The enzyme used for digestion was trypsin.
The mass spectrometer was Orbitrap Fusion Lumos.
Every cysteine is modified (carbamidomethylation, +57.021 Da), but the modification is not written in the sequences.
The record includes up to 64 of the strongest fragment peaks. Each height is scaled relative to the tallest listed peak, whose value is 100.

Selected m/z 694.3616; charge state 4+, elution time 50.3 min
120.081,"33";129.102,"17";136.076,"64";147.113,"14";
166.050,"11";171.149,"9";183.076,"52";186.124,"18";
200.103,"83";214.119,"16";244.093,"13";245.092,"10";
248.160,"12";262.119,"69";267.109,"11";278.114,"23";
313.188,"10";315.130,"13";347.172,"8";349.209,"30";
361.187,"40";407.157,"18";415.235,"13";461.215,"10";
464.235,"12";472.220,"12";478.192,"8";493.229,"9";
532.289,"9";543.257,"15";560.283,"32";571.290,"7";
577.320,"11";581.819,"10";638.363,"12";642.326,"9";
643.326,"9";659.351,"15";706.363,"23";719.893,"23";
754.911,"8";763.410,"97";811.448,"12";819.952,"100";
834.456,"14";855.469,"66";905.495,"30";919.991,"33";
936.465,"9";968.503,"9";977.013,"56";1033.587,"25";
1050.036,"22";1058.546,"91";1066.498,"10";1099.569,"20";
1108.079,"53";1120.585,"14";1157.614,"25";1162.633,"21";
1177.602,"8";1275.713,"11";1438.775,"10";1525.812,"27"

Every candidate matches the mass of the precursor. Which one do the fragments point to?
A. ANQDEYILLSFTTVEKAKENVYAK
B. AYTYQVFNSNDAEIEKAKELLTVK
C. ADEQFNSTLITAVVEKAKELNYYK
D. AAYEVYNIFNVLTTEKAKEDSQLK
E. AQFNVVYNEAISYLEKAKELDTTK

Which one? E, AQFNVVYNEAISYLEKAKELDTTK. Number of matched b and y ions: 1 for A, 1 for B, 1 for C, 1 for D and 31 for E.

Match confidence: almost certain
Fragment assignments: imm F (120.081) | y1-H2O (129.102) | imm Y (136.076) | y1 (147.113) | b2-NH3 (183.076) | internal NV-CO (186.124) | b2 (200.103) | internal NV (214.119) | internal NE (244.093) | y2 (248.160) | internal FN (262.119) | internal YN (278.114) | internal NVV (313.188) | internal NEA (315.130) | b3 (347.172) | y3 (349.209) | internal FNV (361.187) | internal YNE (407.157) | b4 (461.215) | y4 (464.235) | internal YNEA (478.192) | internal SYLE (493.229) | a5 (532.289) | b5-NH3 (543.257) | b5 (560.283) | y5 (577.320) | y10^2 (581.819) | y11^2 (638.363) | b6-NH3 (642.326) | b6 (659.351) | y6 (706.363) | y12^2 (719.893) | y13^2 (763.410) | y14^2 (819.952) | y7 (834.456) | y15^2 (855.469) | y8 (905.495) | y16^2 (919.991) | b8 (936.465) | y17-NH3^2 (968.503) | y17^2 (977.013) | y9 (1033.587) | y18-NH3^2 (1050.036) | y18^2 (1058.546) | b19^2 (1099.569) | y19^2 (1108.079) | y20^2 (1157.614) | y10 (1162.633) | y11 (1275.713) | y12 (1438.775) | y13 (1525.812)